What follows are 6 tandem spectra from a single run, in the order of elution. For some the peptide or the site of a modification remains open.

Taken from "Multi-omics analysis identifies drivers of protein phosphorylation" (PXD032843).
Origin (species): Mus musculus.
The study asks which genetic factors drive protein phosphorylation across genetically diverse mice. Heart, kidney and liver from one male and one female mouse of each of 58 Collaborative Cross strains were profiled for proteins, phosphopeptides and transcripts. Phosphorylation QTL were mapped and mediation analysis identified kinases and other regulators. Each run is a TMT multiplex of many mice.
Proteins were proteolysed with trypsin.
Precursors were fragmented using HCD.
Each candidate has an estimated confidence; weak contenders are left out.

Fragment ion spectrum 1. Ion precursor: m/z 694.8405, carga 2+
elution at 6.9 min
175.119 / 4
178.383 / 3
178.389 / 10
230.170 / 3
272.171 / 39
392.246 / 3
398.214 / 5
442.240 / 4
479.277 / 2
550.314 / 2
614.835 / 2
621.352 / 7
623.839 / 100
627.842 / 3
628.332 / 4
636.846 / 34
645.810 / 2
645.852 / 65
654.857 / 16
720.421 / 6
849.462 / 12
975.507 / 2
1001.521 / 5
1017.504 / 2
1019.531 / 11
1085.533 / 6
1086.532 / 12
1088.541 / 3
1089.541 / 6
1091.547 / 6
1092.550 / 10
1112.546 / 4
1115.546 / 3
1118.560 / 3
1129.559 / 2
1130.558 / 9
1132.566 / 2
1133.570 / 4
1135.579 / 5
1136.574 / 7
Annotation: 175.119 y1 +R | 272.171 y2 +P | 392.246 b1 +(+304.21)-S | 479.277 b2 +S | 550.314 b3 +A | 621.352 b4 +A | 720.421 b5 +V | 849.462 b6 +E | 442.240 y4-H3PO4 | 1019.531 b8-H3PO4 | 645.852 p-H3PO4++
Best hit: (+304.21)-SSAAVETS(+79.97)PR
Chance of being right: 0.95
Alternatives: none in contention
Mods: a TMTpro tag on the N-terminus and phosphorylation on S8; Bond coverage: 8 of 9; Species: Mus musculus

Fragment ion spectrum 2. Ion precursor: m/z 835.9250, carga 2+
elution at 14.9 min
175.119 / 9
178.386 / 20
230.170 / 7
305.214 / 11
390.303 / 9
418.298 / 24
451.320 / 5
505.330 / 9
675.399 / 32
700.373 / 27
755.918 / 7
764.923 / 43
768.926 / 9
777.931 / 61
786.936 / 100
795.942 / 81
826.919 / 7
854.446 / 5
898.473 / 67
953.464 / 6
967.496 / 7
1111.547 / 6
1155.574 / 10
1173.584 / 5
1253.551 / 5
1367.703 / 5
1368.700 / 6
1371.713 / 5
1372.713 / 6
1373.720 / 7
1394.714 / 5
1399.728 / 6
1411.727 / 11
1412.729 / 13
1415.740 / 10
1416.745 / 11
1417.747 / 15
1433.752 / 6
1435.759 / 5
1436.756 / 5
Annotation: 175.119 y1 +R | 700.373 y8 | 898.473 y10 +PT | 1253.551 y13 +STS(+79.97) | 418.298 b1 +(+304.21)-L | 505.330 b2 +S | 967.496 y11-H3PO4 | 1155.574 y13-H3PO4 | 675.399 b4-H3PO4 | 953.464 b6-H2O | 390.303 a1 | 786.936 p-H3PO4++ | 826.919 p-H2O++ | 305.214 whole tag
Best hit: (+304.21)-LSTS(+79.97)PTPGSAAAAR
Chance of being right: 0.90
Alternatives: none in contention
Mods: a TMTpro tag on the N-terminus and phosphorylation on S4; Bond coverage: 5 of 13; Species: Mus musculus

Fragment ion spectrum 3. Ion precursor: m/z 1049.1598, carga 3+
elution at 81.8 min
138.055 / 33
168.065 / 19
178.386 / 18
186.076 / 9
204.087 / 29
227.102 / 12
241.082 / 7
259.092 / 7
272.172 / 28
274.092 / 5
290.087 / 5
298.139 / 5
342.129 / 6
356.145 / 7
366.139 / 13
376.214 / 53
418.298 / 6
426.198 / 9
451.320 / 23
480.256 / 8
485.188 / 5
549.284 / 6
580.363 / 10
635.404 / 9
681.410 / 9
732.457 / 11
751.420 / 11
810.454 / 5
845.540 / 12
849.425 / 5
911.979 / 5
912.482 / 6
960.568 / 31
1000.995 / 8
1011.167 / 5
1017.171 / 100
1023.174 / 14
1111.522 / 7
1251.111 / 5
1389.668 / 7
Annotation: 272.172 y2 +PR | 751.420 y6 | 376.214 y6++ | 549.284 b2 +(+304.21)-ED | 849.425 b5 +VSN | 1111.522 b7 +FD
Best hit: (+304.21)-EDVSNFDDEFTSEAPILT(+79.97)PPREPR
Chance of being right: 0.45
Alternatives: (+304.21)-EDVSNFDDEFTS(+79.97)EAPILTPPREPR, probability 0.10

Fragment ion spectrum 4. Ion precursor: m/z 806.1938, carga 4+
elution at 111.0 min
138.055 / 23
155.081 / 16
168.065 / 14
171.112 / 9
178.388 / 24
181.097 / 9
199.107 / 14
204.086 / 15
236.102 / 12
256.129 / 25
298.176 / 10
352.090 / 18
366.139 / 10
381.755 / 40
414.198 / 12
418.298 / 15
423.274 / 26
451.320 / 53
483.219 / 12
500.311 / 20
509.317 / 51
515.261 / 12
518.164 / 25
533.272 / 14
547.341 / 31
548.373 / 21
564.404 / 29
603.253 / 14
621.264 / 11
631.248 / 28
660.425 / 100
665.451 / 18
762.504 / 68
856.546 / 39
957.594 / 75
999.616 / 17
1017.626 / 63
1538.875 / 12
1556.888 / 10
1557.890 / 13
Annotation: 451.320 y1 +K(+304.21) | 564.404 y2 +L | 665.451 y3 +T | 762.504 y4 +P | 381.755 y4++ | 1017.626 y7 +PGT | 509.317 y7++ | 418.298 b1 +(+304.21)-I | 547.341 b2 +E | 660.425 b3 +I | 856.546 b5 +PV | 957.594 b6 +T | 1556.888 b12 | 423.274 y5-H2O++ | 999.616 y7-H2O | 500.311 y7-H2O++ | 1538.875 b12-H2O | 155.081 internal-PG | 171.112 internal-TP-CO | 181.097 internal-TP-H2O | 199.107 internal-TP | 256.129 internal-PGT | 298.176 internal-PVT | 352.090 internal-PSS(+79.97) | 414.198 internal-PTSQ | 1557.890 b12 isotope
Best hit: (+304.21)-IEIPVTPTSQSVPSS(+79.97)PSIPGTPTLK(+304.21)
Chance of being right: 0.45
Alternatives: (+304.21)-IEIPVTPTSQSVPSSPS(+79.97)IPGTPTLK(+304.21), probability 0.10; (+304.21)-IEIPVTPTSQSVPS(+79.97)SPSIPGTPTLK(+304.21), probability 0.10; (+304.21)-IEIPVTPTSQS(+79.97)VPSSPSIPGTPTLK(+304.21), probability 0.10

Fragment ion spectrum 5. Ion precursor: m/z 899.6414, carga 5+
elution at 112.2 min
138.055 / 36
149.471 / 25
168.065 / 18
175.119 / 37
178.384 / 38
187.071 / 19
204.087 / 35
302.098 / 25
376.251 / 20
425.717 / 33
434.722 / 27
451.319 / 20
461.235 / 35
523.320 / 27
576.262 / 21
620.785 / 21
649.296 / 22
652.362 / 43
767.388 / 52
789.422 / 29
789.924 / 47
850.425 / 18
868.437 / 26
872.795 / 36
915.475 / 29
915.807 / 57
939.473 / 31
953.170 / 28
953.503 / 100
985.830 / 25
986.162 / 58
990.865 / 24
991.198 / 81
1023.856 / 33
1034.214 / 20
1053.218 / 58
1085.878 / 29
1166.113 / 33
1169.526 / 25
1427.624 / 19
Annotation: 175.119 y1 +R | 985.830 y27+++ | 376.251 b1 +(+304.21)-A | 523.320 b2 +F | 652.362 b3 +E | 767.388 b4 +D | 868.437 b5 +T | 939.473 b6 +A | 1169.526 b8 +DD | 576.262 y10-H2O++ | 789.422 y15-H3PO4++ | 850.425 b5-H2O | 302.098 internal-ADD | 789.924 y15-H3PO4++ isotope | 986.162 y27+++ isotope
Best hit: (+304.21)-AFEDTADDAGELIEERPPFPAATAPLAQPERGSLGS(+79.97)LDR
Chance of being right: 0.35
Alternatives: (+304.21)-AFEDTADDAGELIEERPPFPAAT(+79.97)APLAQPERGSLGSLDR, probability 0.30; (+304.21)-AFEDTADDAGELIEERPPFPAATAPLAQPERGS(+79.97)LGSLDR, probability 0.20
Species: Mus musculus

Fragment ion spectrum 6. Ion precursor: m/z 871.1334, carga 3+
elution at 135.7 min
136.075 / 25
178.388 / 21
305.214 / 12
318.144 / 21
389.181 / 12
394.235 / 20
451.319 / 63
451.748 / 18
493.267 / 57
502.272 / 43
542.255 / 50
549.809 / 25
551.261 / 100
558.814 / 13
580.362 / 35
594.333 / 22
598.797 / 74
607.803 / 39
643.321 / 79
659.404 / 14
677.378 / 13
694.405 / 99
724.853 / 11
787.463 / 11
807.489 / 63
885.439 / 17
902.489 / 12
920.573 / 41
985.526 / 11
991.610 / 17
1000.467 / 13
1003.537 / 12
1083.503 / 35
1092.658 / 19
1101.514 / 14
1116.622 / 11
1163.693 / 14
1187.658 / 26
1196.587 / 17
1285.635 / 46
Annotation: 451.319 y1 +K(+304.21) | 580.362 y2 +E | 694.405 y3 +N | 807.489 y4 +L | 920.573 y5 +L | 991.610 y6 +A | 1092.658 y7 +T | 1163.693 y8 +A | 885.439 b5 | 1000.467 b6 +D | 1101.514 b7 +T | 1285.635 b9 +LA | 677.378 y3-NH3 | 659.404 b4-H3PO4 | 787.463 b5-H3PO4 | 902.489 b6-H3PO4 | 1003.537 b7-H3PO4 | 1083.503 b7-H2O | 1116.622 b8-H3PO4 | 1196.587 b8-H2O | 1187.658 b9-H3PO4 | 136.075 imm Y | 305.214 whole tag
Best hit: (+304.21)-TIS(+79.97)AQDTLAYATALLNEK(+304.21)
Chance of being right: 0.60
Alternatives: (+304.21)-T(+79.97)ISAQDTLAYATALLNEK(+304.21), probability 0.40
Species: Mus musculus